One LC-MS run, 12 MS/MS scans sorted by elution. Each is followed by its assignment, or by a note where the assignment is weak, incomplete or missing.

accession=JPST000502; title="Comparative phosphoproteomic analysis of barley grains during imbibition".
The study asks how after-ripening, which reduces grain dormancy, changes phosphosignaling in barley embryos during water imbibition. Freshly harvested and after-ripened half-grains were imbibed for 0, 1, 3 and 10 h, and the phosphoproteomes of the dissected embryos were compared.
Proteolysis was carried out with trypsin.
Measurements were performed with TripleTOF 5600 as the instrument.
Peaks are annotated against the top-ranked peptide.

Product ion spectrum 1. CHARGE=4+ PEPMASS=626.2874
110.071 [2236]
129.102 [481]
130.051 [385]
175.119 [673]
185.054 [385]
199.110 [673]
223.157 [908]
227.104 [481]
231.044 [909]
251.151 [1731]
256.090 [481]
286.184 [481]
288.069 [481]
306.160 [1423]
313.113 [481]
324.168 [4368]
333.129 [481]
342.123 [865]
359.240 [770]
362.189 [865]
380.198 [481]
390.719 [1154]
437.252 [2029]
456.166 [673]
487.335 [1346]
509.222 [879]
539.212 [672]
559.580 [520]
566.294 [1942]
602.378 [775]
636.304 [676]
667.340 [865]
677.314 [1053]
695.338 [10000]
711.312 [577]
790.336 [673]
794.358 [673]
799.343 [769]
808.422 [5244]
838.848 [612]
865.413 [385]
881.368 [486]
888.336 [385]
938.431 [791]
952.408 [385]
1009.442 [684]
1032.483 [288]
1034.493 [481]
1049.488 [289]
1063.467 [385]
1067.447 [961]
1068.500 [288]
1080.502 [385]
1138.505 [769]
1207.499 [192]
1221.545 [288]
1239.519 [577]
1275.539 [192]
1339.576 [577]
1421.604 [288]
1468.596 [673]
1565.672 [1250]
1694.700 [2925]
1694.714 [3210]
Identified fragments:
- imm(H), 110.071
- y1-H2O, 129.102
- internal-PE-CO, 199.110
- internal-HI-CO, 223.157
- internal-PE, 227.104
- internal-HI, 251.151
- y2-NH3, 286.184
- b3-H2O, 306.160
- b3, 324.168
- b4, 437.252
- y4, 487.335
- b5, 566.294
- a6, 667.340
- b6, 695.338
- y12-H2O²⁺, 790.336
- y12²⁺, 799.343
- b7, 808.422
- y13-H2O²⁺, 838.848
- y8, 1138.505
- y9-H2O, 1221.545
- y13, 1694.714
Suggested sequence: SVHIEEIPEDNTAGC[+305.0682]DAIRK
Assignment confidence: probable
Calculated mass: 2501.1163 Da
Precursor error: +1.7 ppm
Order taken from the database: S1-H3, E9-T12, A13-D16, A17-K20

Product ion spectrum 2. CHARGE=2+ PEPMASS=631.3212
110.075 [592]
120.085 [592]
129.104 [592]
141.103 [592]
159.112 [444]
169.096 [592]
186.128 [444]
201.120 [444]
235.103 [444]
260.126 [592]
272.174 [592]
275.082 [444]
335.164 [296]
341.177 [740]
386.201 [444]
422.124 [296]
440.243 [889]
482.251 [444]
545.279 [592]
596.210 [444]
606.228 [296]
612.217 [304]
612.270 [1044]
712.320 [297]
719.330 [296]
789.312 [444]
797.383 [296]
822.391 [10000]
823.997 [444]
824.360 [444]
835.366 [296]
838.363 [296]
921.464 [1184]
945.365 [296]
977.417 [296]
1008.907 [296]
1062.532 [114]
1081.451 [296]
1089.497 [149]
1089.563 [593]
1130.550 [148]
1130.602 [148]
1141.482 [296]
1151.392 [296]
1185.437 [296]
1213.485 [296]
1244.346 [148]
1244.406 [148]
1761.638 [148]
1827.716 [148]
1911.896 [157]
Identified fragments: no assignments
Suggested sequence: no reliable match

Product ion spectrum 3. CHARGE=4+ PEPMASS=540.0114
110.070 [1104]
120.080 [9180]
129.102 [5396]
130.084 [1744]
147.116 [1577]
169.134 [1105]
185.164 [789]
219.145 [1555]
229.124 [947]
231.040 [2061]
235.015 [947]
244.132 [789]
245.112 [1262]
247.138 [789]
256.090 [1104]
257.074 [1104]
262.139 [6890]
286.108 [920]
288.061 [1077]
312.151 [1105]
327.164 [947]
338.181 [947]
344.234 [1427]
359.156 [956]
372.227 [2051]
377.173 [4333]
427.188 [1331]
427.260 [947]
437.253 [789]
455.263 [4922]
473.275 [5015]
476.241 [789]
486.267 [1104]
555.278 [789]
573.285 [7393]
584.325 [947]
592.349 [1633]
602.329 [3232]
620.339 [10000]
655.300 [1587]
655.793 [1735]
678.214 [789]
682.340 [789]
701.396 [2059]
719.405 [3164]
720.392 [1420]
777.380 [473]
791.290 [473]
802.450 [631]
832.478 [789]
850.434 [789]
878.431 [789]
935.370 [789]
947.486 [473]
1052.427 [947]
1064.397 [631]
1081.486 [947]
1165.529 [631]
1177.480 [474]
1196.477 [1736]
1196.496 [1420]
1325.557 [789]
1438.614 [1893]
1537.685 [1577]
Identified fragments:
- imm(F), 120.080
- y1-H2O, 129.102
- y1-NH3, 130.084
- y2-H2O, 244.132
- y2-NH3, 245.112
- y2, 262.139
- y3-H2O, 359.156
- b4, 372.227
- y3, 377.173
- b5-H2O, 455.263
- b5, 473.275
- y4, 476.241
- y5-H2O, 555.278
- y5, 573.285
- a6, 592.349
- b6-H2O, 602.329
- b6, 620.339
- y6, 701.396
- b7, 719.405
- b8, 832.478
- y9, 1325.557
- y10, 1438.614
- y11, 1537.685
Suggested sequence: KGSVTFVIDC[+305.0682]TKPVDDK
Assignment confidence: favoured

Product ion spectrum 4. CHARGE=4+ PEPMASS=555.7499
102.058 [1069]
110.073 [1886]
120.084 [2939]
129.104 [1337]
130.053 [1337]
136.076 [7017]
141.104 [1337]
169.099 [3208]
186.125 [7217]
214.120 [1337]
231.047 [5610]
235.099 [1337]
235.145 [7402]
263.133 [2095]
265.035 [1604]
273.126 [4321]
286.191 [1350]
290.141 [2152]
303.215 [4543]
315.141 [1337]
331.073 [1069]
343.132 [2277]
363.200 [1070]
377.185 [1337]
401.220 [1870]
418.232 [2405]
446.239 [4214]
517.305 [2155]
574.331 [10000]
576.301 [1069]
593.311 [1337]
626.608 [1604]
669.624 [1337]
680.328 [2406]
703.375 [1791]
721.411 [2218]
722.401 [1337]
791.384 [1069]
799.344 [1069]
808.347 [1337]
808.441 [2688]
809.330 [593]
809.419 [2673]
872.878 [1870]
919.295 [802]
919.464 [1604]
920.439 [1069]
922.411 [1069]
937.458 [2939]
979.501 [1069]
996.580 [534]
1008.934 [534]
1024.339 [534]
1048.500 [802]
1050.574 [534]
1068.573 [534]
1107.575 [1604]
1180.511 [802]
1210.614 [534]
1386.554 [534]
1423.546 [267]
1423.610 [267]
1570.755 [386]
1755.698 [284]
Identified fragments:
- imm(F), 120.084
- y1-H2O, 129.104
- imm(Y), 136.076
- a2, 186.125
- b2, 214.120
- y2-NH3, 286.191
- y2, 303.215
- b3, 377.185
- y3-NH3, 401.220
- y4, 517.305
- y5, 574.331
- y15³⁺, 669.624
- y6-H2O, 703.375
- y6, 721.411
- y7, 808.441
- y13²⁺, 872.878
- y8-H2O, 919.464
- y8-NH3, 920.439
- y14²⁺, 922.411
- y8, 937.458
- y9, 1050.574
- y10, 1107.575
Suggested sequence: NVYVNDC[+305.0682]GLESFGVDRK
Assignment confidence: probable
Calculated mass: 2218.9623 Da
Precursor error: +3.7 ppm
Order taken from the database: N1-V2, N5-C7, V14-D15, R16-K17

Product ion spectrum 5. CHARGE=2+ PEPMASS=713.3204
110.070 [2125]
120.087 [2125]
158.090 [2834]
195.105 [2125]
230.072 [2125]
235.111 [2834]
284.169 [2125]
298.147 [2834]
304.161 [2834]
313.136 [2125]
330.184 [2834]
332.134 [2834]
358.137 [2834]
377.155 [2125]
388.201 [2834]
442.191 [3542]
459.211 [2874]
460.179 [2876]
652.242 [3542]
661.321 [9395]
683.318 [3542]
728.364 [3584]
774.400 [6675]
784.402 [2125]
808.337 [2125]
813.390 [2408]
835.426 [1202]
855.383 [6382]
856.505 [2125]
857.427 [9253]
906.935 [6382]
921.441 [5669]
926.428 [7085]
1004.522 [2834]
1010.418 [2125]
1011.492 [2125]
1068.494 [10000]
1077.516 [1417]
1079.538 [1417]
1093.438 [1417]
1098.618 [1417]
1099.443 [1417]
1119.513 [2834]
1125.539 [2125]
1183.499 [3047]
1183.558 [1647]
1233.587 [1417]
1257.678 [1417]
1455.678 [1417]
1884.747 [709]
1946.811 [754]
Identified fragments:
- y1-NH3, 158.090
- y2, 304.161
- b4, 358.137
- b6, 652.242
- y5, 661.321
- y6, 774.400
- y7, 921.441
- y8, 1068.494
- y10-CH4SO, 1233.587
Suggested sequence: GANDFM[+15.9949]LDEIER
Assignment confidence: favoured

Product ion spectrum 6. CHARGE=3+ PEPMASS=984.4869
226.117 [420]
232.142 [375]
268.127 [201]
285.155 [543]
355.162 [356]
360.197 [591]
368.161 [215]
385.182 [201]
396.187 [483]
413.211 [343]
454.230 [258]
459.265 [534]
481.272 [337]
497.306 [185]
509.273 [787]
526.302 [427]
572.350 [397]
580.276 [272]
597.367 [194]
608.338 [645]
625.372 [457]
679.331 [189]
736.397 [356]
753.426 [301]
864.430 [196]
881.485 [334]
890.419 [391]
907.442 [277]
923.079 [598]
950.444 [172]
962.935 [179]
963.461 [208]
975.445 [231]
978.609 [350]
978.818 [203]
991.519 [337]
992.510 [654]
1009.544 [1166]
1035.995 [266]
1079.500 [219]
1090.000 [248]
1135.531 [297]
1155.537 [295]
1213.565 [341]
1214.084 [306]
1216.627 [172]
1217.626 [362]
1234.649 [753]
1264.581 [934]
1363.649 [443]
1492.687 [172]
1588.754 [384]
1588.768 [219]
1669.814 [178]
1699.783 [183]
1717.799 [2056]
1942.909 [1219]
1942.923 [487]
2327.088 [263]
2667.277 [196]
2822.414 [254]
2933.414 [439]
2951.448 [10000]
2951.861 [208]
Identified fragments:
- internal-QP, 226.117
- y2, 232.142
- b3-NH3, 268.127
- b3, 285.155
- internal-PQE, 355.162
- y3, 360.197
- internal-QQQ, 385.182
- b4-NH3, 396.187
- b4, 413.211
- internal-PQEV, 454.230
- y4, 459.265
- b5-NH3, 509.273
- b5, 526.302
- y5, 572.350
- internal-PQPQE, 580.276
- b6-NH3, 608.338
- b6, 625.372
- b7-NH3, 736.397
- b7, 753.426
- b8, 881.485
- y15-NH3²⁺, 963.461
- p-NH3³⁺, 978.818
- b9-H2O, 991.519
- b9-NH3, 992.510
- b9, 1009.544
- y16²⁺, 1035.995
- y7, 1079.500
- y18-NH3²⁺, 1155.537
- y19²⁺, 1213.565
- b11-H2O, 1216.627
- b11-NH3, 1217.626
- b11, 1234.649
- y9, 1264.581
- y10, 1363.649
- y11, 1492.687
- y13-H2O, 1699.783
- y13, 1717.799
- y15, 1942.909
- y18, 2327.088
- y21, 2667.277
- p, 2951.448
Suggested sequence: QGVQIVQQQPQPQEVGQC[+305.0682]VLVQGR
Assignment confidence: probable
Calculated mass: 2950.4389 Da
Precursor error: -0.0 ppm
Order taken from the database: Q1-V3, P10-Q11, P12-Q13, G16-Q17, C18-V19, G23-R24

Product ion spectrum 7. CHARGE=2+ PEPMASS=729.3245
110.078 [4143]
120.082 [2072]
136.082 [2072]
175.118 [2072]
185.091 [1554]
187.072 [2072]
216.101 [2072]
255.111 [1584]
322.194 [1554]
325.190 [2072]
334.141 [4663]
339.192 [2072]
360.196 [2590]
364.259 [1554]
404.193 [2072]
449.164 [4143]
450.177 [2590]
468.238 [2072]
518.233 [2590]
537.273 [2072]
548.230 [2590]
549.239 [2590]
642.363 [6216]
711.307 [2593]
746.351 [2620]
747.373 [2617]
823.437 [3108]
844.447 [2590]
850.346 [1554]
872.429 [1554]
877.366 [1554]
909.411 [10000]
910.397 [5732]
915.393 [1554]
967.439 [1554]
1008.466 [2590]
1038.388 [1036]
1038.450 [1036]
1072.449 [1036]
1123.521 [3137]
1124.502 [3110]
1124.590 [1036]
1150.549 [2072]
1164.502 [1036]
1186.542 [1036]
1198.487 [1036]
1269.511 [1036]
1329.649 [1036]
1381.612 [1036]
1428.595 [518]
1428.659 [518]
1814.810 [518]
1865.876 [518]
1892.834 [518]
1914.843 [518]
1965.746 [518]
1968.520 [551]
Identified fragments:
- imm(F), 120.082
- y1, 175.118
- b2, 187.072
- b3, 334.141
- y4, 404.193
- b4, 449.164
- y5, 518.233
- b5, 548.230
- b5 13C, 549.239
- b6, 711.307
- y7, 746.351
- y8, 909.411
- y9, 1008.466
- y10, 1123.521
Suggested sequence: DAFDVYDINGDGR with an M+1 precursor
Assignment confidence: secure
Calculated mass: 1455.6266 Da
Order taken from the database: D1-A2, D7-I8, G10-G12

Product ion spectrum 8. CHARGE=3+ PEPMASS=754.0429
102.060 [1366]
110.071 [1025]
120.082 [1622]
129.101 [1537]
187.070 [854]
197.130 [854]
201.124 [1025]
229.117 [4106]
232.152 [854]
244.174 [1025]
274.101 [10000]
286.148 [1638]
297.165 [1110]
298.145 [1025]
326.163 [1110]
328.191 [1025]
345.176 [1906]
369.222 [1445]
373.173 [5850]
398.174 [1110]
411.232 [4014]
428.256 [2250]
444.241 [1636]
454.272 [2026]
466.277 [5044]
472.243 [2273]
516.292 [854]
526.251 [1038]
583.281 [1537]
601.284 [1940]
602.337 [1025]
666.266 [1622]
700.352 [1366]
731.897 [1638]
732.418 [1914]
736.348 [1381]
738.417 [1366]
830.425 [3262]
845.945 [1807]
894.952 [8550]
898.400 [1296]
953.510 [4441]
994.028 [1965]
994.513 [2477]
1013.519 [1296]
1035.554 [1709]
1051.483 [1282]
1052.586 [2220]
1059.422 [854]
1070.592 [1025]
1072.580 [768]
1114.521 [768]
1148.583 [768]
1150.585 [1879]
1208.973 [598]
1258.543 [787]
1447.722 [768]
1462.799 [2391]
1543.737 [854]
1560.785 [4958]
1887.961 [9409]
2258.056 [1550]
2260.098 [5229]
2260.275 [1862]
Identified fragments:
- internal-GE, 187.070
- internal-VP, 197.130
- internal-EV-CO, 201.124
- internal-EV, 229.117
- b3, 274.101
- a4, 345.176
- b4, 373.173
- y4-NH3, 411.232
- y4, 428.256
- b5, 472.243
- y10²⁺, 526.251
- b6-H2O, 583.281
- b6, 601.284
- b7, 700.352
- y15-H3PO4²⁺, 731.897
- y16²⁺, 830.425
- y17²⁺, 894.952
- y10-H3PO4, 953.510
- y19²⁺, 994.028
- y10, 1051.483
- y11-H3PO4, 1052.586
- y15-H3PO4, 1462.799
- y15-NH3, 1543.737
- y15, 1560.785
- y18, 1887.961
Suggested sequence: SGEVVEVPAELVAAGS[+79.9663]RTPSPK
Assignment confidence: uncertain
Could also be: SGEVVEVPAELVAAGSRT[+79.9663]PSPK (outside chance); SGEVVEVPAELVAAGSRTPS[+79.9663]PK (outside chance)
The fragments leave the site open.

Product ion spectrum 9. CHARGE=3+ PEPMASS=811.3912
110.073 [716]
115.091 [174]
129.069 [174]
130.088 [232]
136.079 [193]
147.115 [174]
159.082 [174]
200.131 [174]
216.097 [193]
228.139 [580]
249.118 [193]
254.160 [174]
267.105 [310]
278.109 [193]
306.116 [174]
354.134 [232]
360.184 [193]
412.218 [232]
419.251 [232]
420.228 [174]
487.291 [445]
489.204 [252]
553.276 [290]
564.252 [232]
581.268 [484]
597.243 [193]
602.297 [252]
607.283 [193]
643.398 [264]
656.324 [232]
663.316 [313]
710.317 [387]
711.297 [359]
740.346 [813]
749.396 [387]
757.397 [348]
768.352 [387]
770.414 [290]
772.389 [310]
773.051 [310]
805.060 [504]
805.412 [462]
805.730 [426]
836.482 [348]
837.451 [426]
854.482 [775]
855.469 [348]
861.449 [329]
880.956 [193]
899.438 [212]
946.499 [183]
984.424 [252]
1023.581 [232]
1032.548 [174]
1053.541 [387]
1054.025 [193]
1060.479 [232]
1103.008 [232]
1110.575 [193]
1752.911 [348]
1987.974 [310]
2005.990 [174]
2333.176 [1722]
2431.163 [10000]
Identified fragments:
- imm(H), 110.073
- y1-NH3, 130.088
- y1, 147.115
- b2, 228.139
- y5, 487.291
- a5, 553.276
- b5-NH3, 564.252
- b5, 581.268
- y6, 643.398
- b12²⁺, 656.324
- b6, 710.317
- b14-H3PO4²⁺, 740.346
- p-H2O³⁺, 805.060
- y8-H2O, 836.482
- y8-NH3, 837.451
- y8, 854.482
- y16²⁺, 861.449
- y20-H3PO4²⁺, 1053.541
- y21-H3PO4²⁺, 1110.575
- y17-H3PO4, 1752.911
- y18, 1987.974
- p, 2431.163
Suggested sequence: LNTDHEGPFGSRVS[+79.9663]PNRPATAK with an M+1 precursor
Assignment confidence: probable
Calculated mass: 2430.1441 Da
Order taken from the database: L1-N2, T3-D4, G7-R12, V13-S14, P15-N16, P18-A21

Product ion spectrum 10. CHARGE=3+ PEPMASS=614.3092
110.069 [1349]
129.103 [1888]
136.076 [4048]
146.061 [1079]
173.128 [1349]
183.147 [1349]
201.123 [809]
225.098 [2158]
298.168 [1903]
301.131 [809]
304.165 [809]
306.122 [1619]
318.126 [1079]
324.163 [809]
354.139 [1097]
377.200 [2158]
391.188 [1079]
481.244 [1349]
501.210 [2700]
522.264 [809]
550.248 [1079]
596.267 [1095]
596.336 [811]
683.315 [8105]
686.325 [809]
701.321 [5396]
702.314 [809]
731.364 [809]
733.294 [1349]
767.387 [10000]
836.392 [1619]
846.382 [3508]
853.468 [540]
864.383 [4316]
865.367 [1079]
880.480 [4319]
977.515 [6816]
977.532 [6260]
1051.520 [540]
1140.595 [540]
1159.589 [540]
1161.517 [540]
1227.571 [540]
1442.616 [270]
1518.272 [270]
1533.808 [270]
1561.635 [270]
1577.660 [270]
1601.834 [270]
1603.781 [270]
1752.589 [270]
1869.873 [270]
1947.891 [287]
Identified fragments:
- imm(H), 110.069
- y1-H2O, 129.103
- imm(Y), 136.076
- internal-IS-CO, 173.128
- internal-IS, 201.123
- b2, 225.098
- internal-LW[+3.9949], 304.165
- b3, 354.139
- y3, 377.200
- b4, 501.210
- y4-NH3, 550.248
- b6-H2O, 683.315
- b6, 701.321
- y6, 767.387
- a7, 836.392
- b7-H2O, 846.382
- b7, 864.383
- y7, 880.480
- y8, 977.532
- y9, 1140.595
Suggested sequence: HSEFISYPISLW[+3.9949]TEK
Assignment confidence: probable
Calculated mass: 1839.9043 Da
Precursor error: +0.8 ppm
Order taken from the database: H1-S2, I5-S6, S10-W12, T13-K15

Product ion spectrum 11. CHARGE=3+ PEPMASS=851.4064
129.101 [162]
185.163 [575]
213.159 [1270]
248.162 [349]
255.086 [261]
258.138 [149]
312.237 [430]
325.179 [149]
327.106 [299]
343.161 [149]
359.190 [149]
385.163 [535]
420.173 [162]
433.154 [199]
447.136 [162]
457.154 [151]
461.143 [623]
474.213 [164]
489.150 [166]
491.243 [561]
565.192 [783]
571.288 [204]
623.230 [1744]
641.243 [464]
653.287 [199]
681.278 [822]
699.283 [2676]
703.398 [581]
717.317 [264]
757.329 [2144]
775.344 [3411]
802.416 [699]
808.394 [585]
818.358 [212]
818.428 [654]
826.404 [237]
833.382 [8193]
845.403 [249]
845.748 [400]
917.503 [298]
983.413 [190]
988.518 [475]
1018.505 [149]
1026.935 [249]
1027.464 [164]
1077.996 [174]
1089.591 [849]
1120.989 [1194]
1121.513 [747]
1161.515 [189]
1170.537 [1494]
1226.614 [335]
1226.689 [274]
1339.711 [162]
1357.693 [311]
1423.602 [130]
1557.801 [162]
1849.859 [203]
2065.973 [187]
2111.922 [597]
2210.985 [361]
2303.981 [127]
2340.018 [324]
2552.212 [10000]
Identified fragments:
- y1-H2O, 129.101
- a2, 185.163
- b2, 213.159
- y2, 248.162
- internal-VNE, 343.161
- y3-H2O, 359.190
- y4-NH3, 474.213
- y4, 491.243
- y6, 703.398
- b13²⁺, 818.358
- y7, 818.428
- p-H2O³⁺, 845.403
- y8, 917.503
- y9, 988.518
- y10, 1089.591
- y18²⁺, 1120.989
- y19-H2O²⁺, 1161.515
- y19²⁺, 1170.537
- y11, 1226.614
- y12, 1357.693
- y14, 1557.801
- y19, 2340.018
- p, 2552.212
Suggested sequence: LVVSTSC[+305.0682]SLMHTAVDLVNETK
Assignment confidence: probable
Calculated mass: 2551.1968 Da
Precursor error: +0.2 ppm
Order taken from the database: L1-V2, S4-C7, S8-L9, L16-V17, N18-E19, T20-K21

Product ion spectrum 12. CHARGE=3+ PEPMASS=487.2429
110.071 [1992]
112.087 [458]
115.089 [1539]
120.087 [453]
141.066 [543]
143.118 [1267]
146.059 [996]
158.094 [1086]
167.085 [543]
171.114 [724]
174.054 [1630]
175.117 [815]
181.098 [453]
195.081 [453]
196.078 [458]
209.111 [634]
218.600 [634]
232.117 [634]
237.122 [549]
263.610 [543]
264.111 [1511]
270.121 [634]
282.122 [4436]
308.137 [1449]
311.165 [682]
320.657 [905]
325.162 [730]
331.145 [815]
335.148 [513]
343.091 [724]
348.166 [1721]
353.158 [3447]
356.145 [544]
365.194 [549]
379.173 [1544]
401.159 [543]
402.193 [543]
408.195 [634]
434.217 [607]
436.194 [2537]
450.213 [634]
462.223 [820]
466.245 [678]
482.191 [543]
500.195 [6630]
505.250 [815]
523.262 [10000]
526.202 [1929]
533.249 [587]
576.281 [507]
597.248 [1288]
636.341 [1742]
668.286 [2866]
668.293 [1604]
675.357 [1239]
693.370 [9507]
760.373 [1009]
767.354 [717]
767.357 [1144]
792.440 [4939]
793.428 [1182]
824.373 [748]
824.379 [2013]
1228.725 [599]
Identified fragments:
- imm(H), 110.071
- imm(R-NH3), 112.087
- internal-AV-CO, 143.118
- y1-NH3, 158.094
- internal-AV, 171.114
- y1, 175.117
- b3-H2O, 264.111
- b3, 282.122
- a4, 325.162
- b4-H2O, 335.148
- y2-NH3, 348.166
- b4, 353.158
- y2, 365.194
- b5-CH4SO, 436.194
- y3, 466.245
- b5, 500.195
- y4-H2O, 505.250
- y4, 523.262
- b6-CH4SO, 533.249
- b6, 597.248
- y5, 636.341
- b7, 668.286
- y6-H2O, 675.357
- y6, 693.370
- b9-CH4SO, 760.373
- b8, 767.354
- y7, 792.440
- b9, 824.373
Suggested sequence: SGHAM[+15.9949]PAVGLGTW[+3.9949]R
Assignment confidence: probable
Calculated mass: 1458.7038 Da
Precursor error: +2.1 ppm
Order taken from the database: S1-H3